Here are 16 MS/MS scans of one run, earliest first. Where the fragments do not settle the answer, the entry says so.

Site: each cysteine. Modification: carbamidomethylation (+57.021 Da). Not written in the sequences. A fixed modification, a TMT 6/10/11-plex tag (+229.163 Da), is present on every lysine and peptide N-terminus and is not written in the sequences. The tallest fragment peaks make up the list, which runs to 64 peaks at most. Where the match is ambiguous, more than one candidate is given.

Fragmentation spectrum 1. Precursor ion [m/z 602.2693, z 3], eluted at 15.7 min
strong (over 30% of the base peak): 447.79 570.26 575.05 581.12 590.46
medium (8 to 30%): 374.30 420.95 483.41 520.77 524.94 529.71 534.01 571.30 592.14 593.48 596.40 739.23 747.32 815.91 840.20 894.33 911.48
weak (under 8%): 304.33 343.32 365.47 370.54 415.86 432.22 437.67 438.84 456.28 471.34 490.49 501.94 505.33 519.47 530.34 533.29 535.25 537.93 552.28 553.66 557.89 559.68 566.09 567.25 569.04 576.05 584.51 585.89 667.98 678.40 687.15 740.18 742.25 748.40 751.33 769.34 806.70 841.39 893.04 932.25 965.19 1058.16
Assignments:
y6 840.20
b7^2 534.01
b6^2 483.41
b7-H2O^2 524.94
y4 592.14
y5 739.23
parent-H2O^3 596.40
y7 911.48
y6^2 420.95
b11^2 815.91
b5 894.33
b2 471.34
y6+i 841.39
y7^2 456.28
y5+i 740.18
y3 432.22
b1 343.32
Sequences that fit: {"LQEMM[Dioxidation]ATM[Oxidation]CQER": 0.55, "LQEM[Dioxidation]MATM[Oxidation]CQER": 0.35}
Too few site-determining ions to place the modification firmly.
Taxon: Homo sapiens

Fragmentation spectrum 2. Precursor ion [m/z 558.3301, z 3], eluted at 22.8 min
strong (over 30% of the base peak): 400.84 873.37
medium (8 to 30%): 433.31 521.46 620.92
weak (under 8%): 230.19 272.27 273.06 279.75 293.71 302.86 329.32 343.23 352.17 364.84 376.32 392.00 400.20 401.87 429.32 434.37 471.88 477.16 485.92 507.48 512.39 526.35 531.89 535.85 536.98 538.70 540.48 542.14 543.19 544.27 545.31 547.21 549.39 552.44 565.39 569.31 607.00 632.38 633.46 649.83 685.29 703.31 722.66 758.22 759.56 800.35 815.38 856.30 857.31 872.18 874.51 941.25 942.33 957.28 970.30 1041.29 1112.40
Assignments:
b5^2 400.84
y7 873.37
b8^2 521.46
y2 433.31
b10^2 620.92
y5^2 352.17
y7+i 874.51
y4 632.38
parent-H2O^3 552.44
b3^2 293.71
y1 376.32
y5 703.31
y2+i 434.37
y4+i 633.46
Sequences that fit: {"RAEVN[Deamidated]GLAAQGK": 0.98}
Calculated monoisotopic mass: 1671.9674 Da | Intensity explained: 67% | Taxon: Homo sapiens | Order not fixed by the main ion series: R1-E3, V4-N5, G6-L7, A9-Q10

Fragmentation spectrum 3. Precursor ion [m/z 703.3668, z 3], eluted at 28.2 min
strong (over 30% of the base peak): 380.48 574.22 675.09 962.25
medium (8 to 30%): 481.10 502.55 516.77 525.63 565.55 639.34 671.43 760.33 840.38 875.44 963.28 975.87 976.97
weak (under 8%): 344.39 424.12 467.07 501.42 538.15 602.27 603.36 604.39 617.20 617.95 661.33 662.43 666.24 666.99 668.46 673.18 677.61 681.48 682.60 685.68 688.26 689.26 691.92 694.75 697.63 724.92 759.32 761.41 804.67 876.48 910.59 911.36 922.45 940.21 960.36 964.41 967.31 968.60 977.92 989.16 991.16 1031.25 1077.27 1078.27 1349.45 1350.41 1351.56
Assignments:
b3^2 380.48
b9^2 or y13^2 675.09
y9 962.25
y9+i 963.28
b5^2 481.10
y7 760.33
b6^2 516.77
b12^2 840.38
y8 or b13^2 875.44
y6 661.33
y13 1349.45
y13+i 1350.41
y6+i 662.43
b3 759.32
b8^2 617.20
b5 960.36
Sequences that fit: {"KGDSNAN[Deamidated]SDVCAAALR": 0.85, "KGDSN[Deamidated]ANSDVCAAALR": 0.10}
Too few site-determining ions to place the modification firmly.
Calculated monoisotopic mass: 2107.0734 Da | Intensity explained: 38% | Taxon: Homo sapiens | Order not fixed by the main ion series: K1-D3, S4-N5, C11-A12, A13-R16

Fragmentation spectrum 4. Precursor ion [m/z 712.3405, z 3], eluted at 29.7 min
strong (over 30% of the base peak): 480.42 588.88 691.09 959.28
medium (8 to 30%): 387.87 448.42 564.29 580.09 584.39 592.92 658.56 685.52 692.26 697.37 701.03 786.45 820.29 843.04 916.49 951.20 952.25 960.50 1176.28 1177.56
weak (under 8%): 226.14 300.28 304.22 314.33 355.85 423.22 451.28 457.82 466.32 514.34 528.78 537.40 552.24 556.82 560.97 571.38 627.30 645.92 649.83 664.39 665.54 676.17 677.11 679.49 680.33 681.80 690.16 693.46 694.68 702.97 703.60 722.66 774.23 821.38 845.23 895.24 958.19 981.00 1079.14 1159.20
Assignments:
y9^2 588.88
b6^2 480.42
b6 959.28
b8^2 592.92
b9^2 658.56
y7 951.20
y9 1176.28
b11^2 786.45
y6 820.29
b12^2 843.04
b4^2 387.87
y4 564.29
b13^2 916.49
y7+i 952.25
b5^2 423.22
b14^2 981.00
y10^2 645.92
y6+i 821.38
b7^2 528.78
b5 845.23
b4 774.23
y3^2 226.14
y2 304.22
Sequences that fit: {"HM[Dioxidation]IMANPQMQQLM[Oxidation]ER": 0.45, "HMIM[Dioxidation]ANPQMQQLM[Oxidation]ER": 0.45}
Too few site-determining ions to place the modification firmly.
Taxon: Homo sapiens

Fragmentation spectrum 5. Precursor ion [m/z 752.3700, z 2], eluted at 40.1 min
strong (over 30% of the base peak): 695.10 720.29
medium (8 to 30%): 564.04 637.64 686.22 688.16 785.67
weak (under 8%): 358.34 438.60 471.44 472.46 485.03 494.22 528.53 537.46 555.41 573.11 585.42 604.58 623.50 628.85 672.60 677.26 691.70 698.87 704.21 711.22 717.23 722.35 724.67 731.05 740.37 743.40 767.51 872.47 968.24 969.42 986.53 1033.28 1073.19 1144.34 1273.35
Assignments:
b11^2 695.10
b10^2 637.64
b11-H2O^2 or b11-NH3^2 686.22
b9-H2O^2 564.04
b5 785.67
b8^2 537.46
b4 672.60
b7 986.53
b6 872.47
b3 585.42
Sequences that fit: {"AHFSISNSAEDP": 0.99}
Calculated monoisotopic mass: 1502.7204 Da | Intensity explained: 60% | Termini: one end was not made by the enzyme | Order not fixed by the main ion series: A1-F3, A9-E10

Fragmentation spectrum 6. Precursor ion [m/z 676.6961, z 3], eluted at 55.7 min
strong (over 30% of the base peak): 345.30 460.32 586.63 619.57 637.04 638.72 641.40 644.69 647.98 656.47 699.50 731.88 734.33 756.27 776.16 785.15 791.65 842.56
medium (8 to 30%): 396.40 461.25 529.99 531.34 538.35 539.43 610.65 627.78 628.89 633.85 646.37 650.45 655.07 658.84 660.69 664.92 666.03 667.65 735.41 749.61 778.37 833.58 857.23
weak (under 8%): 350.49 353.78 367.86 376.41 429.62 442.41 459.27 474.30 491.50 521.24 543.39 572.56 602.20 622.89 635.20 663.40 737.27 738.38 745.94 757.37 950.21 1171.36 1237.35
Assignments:
y13^2 619.57
b7 791.65
y14^2 647.98
b12^2 637.04
b6 734.33
b13-H2O^2 656.47
y8 756.27
b11^2 586.63
b17^2 842.56
y7 699.50
y3 345.30
y9 857.23
b4 538.35
b10^2 529.99
b17-H2O^2 833.58
b6+i 735.41
y5 531.34
b7^2 396.40
b15^2 749.61
b4+i 539.43
b16^2 778.37
y8+i 757.37
y7^2 350.49
y16^2 745.94
y4 474.30
y8-H2O 738.38
y6 602.20
Sequences that fit: {"GPPGPVGPP[Oxidation]GLTGPAGEP[Oxidation]GR": 0.70, "another sequence or form": 0.30}

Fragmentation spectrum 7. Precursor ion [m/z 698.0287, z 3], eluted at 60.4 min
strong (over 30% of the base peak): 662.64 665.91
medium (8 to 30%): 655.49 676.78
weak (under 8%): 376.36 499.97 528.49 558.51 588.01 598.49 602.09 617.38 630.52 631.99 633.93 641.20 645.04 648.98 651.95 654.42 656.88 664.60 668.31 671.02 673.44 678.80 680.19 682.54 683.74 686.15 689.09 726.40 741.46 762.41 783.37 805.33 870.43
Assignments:
b11^2 665.91
y10^2 676.78
b10^2 630.52
b9^2 602.09
b8^2 528.49
b7^2 499.97
y4 762.41
Sequences that fit: {"M[Oxidation]GLGHEQGFGAP[Oxidation]CLK": 0.80, "MGLGH[Oxidation]EQGFGAP[Oxidation]CLK": 0.05}
Too few site-determining ions to place the modification firmly.
Taxon: Homo sapiens

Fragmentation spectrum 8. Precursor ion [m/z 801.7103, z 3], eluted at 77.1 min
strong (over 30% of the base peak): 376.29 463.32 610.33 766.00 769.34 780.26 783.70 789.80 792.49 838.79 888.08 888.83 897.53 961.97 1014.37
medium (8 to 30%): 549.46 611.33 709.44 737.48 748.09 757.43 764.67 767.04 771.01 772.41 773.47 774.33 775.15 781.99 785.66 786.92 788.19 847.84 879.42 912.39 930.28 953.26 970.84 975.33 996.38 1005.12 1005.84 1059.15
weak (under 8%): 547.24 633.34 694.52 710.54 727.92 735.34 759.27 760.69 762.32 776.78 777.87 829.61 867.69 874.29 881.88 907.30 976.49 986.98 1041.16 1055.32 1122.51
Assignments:
y3 610.33
b12^2 783.70
b14^2 897.53
y2 463.32
y1 376.29
b15-H2O^2 961.97
b16^2 1014.37
b15^2 970.84
b12-H2O^2 774.33
y4 709.44
y3+i 611.33
b6-H2O 912.39
b13^2 847.84
y11^2 737.48
y4+i 710.54
b3 633.34
Sequences that fit: {"W[Oxidation]NSPAEEGSSDCEVFSK": 0.65, "WNSP[Oxidation]AEEGSSDCEVFSK": 0.05, "another sequence or form": 0.30}
Too few site-determining ions to place the modification firmly.

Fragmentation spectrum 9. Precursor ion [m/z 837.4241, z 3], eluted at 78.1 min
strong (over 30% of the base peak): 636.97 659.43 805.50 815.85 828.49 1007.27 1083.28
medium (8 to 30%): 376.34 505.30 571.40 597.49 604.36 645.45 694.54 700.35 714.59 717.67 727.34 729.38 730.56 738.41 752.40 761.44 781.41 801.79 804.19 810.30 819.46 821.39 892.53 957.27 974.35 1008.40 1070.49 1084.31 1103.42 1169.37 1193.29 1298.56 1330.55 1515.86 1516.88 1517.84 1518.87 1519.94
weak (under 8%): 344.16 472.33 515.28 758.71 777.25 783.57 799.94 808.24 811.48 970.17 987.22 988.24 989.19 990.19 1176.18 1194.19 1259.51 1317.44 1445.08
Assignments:
y6 1007.27
b11^2 659.43
b9 1083.28
b12^2 752.40
y9^2 714.59
y6+i 1008.40
y13^2 892.53
b5 727.34
y1 376.34
b9+i 1084.31
y7 1193.29
y7^2 597.49
y4 781.41
y8 1330.55
b3 515.28
b8 970.17
b11 1317.44
b1 344.16
y7+i 1194.19
Sequences that fit: {"NGNPN[Deamidated]GEGLPHWPEYNQK": 0.90}
Calculated monoisotopic mass: 2509.2392 Da | Intensity explained: 34% | Taxon: Homo sapiens | Order not fixed by the main ion series: G2-N3, P4-N5, G6-G8, P13-E14, Y15-Q17

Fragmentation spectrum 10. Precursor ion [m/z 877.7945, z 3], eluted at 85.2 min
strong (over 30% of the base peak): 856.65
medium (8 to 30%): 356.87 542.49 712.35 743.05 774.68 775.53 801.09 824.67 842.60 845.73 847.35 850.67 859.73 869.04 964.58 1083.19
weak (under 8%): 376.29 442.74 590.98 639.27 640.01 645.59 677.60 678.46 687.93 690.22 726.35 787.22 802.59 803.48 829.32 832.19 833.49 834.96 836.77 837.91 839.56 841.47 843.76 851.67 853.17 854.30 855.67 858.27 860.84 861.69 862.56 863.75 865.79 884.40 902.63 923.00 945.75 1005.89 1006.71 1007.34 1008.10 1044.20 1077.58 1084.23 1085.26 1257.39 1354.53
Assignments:
b5^2 356.87
y11^2 774.68
b13^2 801.09
b8^2 542.49
b5 712.35
b11^2 687.93
y5 884.40
b10^2 639.27
y1 376.29
b15^2 923.00
y9 1354.53
y12^2 839.56
y3 690.22
b6 841.47
y10^2 726.35
Sequences that fit: {"GGRPN[Deamidated]EIEPPPPEM[Oxidation]PPWQK": 0.90}
Calculated monoisotopic mass: 2630.3569 Da | Intensity explained: 19% | Order not fixed by the main ion series: G1-N5, P12-E13, W17-Q18

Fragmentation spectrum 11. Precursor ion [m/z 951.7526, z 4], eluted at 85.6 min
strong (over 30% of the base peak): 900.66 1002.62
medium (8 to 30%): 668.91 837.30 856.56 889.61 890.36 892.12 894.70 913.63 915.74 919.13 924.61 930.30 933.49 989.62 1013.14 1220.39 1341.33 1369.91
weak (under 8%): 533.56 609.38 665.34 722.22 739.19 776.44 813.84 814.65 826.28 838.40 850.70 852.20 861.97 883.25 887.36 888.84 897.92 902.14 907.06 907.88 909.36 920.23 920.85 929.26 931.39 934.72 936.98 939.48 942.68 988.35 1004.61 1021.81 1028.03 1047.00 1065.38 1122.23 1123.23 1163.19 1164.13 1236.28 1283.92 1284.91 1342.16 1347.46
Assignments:
b14^2 1002.62
y14^2 900.66
b12^2 890.36
b21^3 913.63
b20^3 894.70
b18^2 1220.39
b19^3 856.56
b21^2 1369.91
b14^3 668.91
y5 837.30
y16^2 1013.14
b23^3 989.62
b20^2 1341.33
b4 930.30
y7 1065.38
y8 1122.23
y4 722.22
y9 1236.28
b4+i 931.39
y3 665.34
y10-NH3 1347.46
y5+i 838.40
y8+i 1123.23
Sequences that fit: {"DKVERPEAGPLQPQPPQIQNGPMN[Deamidated]GCEK with an M+1 precursor": 0.65, "another sequence or form": 0.35}

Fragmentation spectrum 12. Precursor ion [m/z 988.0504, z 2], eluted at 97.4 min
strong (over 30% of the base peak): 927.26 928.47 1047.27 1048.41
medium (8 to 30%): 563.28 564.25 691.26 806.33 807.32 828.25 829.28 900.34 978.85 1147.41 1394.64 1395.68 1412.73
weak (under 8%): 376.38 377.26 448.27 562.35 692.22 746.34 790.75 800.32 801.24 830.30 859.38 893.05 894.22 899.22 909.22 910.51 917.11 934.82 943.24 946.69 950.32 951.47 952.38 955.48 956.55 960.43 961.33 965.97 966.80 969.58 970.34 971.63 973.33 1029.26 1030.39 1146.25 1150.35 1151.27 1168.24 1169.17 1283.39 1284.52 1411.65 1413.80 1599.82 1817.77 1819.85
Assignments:
y8 1047.27
b6 927.26
b5 828.25
b3 563.28
b11-NH3 1395.68
b11 1412.73
y5 806.33
b3+i 564.25
b11-H2O or y11-NH3 1394.64
b4 691.26
a6 899.22
b6-NH3 910.51
b6-H2O 909.22
a5 800.32
y3 562.35
y8-NH3 1030.39
b9-NH3 1151.27
y11 1411.65
b9-H2O 1150.35
y7 950.32
b2 448.27
b11+i 1413.80
Sequences that fit: {"FADQHVPGSPFSVK with an M+1 precursor": 0.99}
Calculated monoisotopic mass: 1973.0776 Da | Intensity explained: 44% | Taxon: Homo sapiens | Order not fixed by the main ion series: F1-A2, G8-S9, P10-F11, S12-K14

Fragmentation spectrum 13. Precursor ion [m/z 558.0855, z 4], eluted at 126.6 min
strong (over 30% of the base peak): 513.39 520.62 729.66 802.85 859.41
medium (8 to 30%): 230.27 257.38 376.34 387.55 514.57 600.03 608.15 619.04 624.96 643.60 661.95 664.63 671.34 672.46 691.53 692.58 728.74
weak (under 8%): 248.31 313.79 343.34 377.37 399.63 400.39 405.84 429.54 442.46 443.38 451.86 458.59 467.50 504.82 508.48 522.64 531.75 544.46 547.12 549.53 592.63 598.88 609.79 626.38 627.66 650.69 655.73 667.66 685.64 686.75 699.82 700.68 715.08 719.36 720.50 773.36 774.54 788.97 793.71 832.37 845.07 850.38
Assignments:
y9^3 520.62
b10^2 802.85
b11^2 859.41
y2 513.39
b4 671.34
y2^2 257.38
y1 376.34
b9^2 or b5 728.74
b7^2 608.15
y2+i 514.57
b8^2 664.63
b4+i 672.46
y4^2 387.55
b12^3 619.04
y3 626.38
b2 442.46
y1+i 377.37
b1 343.34
y6^2 508.48
Sequences that fit: {"LVNN[Deamidated]GEKLEFLHK": 0.85, "LVN[Deamidated]NGEKLEFLHK": 0.10}
Too few site-determining ions to place the modification firmly.
Calculated monoisotopic mass: 2228.3137 Da | Intensity explained: 66% | Taxon: Homo sapiens | Order not fixed by the main ion series: N3-N4, G5-K7

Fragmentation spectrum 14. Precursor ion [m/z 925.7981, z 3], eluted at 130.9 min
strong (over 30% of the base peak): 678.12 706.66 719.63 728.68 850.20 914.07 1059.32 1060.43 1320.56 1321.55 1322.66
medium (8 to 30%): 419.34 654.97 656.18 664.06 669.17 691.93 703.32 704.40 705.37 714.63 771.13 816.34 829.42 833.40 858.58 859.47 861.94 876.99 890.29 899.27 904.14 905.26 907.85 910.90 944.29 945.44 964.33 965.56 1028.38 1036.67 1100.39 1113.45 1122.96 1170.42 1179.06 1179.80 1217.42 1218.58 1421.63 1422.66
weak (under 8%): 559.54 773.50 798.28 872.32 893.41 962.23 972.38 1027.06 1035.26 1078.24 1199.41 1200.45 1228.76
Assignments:
y12 1320.56
y12+i 1321.55
b12^2 728.68
b8 1059.32
b11^2 678.12
b8+i 1060.43
b7 944.29
b21^2 1179.06
y3 419.34
b18^2 1036.67
y13 1421.63
y13+i 1422.66
b10 1217.42
b6 816.34
y6 704.40
b7+i 945.44
b20-H2O^2 1113.45
b10+i 1218.58
y8 964.33
b20^2 1122.96
y19^3 691.93
b15-H2O^2 861.94
b5 703.32
y7 833.40
y9 1035.26
b6-H2O 798.28
b10-H2O 1199.41
Sequences that fit: {"ESIGSLQN[Deamidated]GTHTPSTAMETAIPFR": 0.85, "ESIGSLQ[Deamidated]NGTHTPSTAMETAIPFR": 0.05}
Too few site-determining ions to place the modification firmly.
Calculated monoisotopic mass: 2774.3748 Da | Intensity explained: 50% | Taxon: Homo sapiens | Order not fixed by the main ion series: E1-S5, G9-T10, P13-T15, T19-A20, P22-R24

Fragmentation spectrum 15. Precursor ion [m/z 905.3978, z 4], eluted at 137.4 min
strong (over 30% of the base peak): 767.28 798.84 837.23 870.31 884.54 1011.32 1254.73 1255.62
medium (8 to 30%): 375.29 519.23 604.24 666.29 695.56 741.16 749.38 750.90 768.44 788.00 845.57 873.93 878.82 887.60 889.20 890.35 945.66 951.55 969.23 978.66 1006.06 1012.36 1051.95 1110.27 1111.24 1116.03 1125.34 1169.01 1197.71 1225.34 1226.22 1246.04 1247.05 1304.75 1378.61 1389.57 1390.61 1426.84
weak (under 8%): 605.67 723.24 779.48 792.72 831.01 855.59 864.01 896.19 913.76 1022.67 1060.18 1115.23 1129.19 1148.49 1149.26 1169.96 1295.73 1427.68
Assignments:
y21^3 870.31
b4 767.28
y19^3 798.84
y20^2 1254.73
y20^3 837.23
b6 1011.32
y23^3 951.55
y19^2 1197.71
y21^2 1304.75
b7 1110.27
y16^2 or b16^2 1051.95
y20-H2O^2 or b19^2 1246.04
y15^2 978.66
y23^2 1426.84
y12^2 788.00
b4+i 768.44
b4-H2O 749.38
b8 1225.34
y4 604.24
b6+i 1012.36
y13^2 845.57
y5 741.16
b3 666.29
y17^2 1125.34
b7+i 1111.24
y18^2 1169.01
y10 1389.57
y7 969.23
b8+i 1226.22
b2 519.23
b17^2 1115.23
y14^2 913.76
y5-H2O 723.24
y8 1129.19
b15^2 1022.67
b24^3 1060.18
Sequences that fit: {"ECFTPFVN[Deamidated]GSFFEHDGQPYCEVHYHER": 0.95}
Calculated monoisotopic mass: 3617.5608 Da | Intensity explained: 62% | Taxon: Homo sapiens | Order not fixed by the main ion series: E1-C2, P5-F6, G16-Q17, P18-Y19, E21-V22, H25-R27

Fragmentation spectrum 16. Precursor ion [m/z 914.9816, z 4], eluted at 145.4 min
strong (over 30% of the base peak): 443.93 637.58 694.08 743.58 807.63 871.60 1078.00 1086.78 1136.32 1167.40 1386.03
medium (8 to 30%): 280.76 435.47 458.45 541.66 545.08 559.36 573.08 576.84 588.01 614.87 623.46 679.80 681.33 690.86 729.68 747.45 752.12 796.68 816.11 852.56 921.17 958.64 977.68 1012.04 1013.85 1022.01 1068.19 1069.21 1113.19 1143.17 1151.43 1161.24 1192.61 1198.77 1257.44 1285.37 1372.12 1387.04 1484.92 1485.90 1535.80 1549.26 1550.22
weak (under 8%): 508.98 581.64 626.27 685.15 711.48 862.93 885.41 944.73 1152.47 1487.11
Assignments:
b15^2 1078.00
y21^2 1192.61
y18^2 or b14^2 1022.01
y27^2 1535.80
y4 559.36
b15-H2O^2 1069.21
y7 885.41
Sequences that fit: {"KP[Oxidation]SETQELVQQVLSLATQDSDNPDLRDR": 0.70, "another sequence or form": 0.30}

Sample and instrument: Species sampled: Homo sapiens. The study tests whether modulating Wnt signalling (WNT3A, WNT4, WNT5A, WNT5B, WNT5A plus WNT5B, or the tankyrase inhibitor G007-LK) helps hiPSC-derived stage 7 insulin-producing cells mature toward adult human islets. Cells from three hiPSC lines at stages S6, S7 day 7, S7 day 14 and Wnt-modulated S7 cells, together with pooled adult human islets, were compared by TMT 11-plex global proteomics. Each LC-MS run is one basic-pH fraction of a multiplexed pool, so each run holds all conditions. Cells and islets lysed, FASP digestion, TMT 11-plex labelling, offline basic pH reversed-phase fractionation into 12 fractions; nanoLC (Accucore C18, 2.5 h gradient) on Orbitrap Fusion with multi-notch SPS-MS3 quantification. Conditions of this sample: run type: fraction series; material: hiPSC-derived pancreatic endocrine cells and adult pancreatic islets (mixed in TMT pool); extract: basic pH reversed-phase peptide fraction. The digestion used trypsin. How were the spectra acquired? On Orbitrap Fusion, using CID. Low-resolution MS/MS; allow 0.5 m/z on fragment masses.